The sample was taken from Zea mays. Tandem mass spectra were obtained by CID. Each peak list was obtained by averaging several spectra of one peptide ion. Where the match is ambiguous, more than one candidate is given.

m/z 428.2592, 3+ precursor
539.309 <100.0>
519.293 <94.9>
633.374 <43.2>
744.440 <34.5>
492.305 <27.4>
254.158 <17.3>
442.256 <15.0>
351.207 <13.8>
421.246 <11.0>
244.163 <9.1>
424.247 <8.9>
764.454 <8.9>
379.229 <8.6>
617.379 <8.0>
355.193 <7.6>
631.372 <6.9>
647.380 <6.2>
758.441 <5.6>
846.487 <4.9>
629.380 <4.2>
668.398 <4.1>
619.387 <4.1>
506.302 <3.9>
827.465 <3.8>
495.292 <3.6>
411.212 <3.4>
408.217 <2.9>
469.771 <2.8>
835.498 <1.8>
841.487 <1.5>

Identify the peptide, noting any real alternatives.
#1 PRPPAPKPPTPK	99%

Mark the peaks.
539.309 y5+
519.293 b5+
744.440 b7+
254.158 b2+
442.256 y4+
351.207 b3+
421.246 b8++
244.163 y2+
424.247 y4-H2O+
764.454 y7+
506.302 y10-H2O++
469.771 b9++
835.498 y8+
841.487 b8+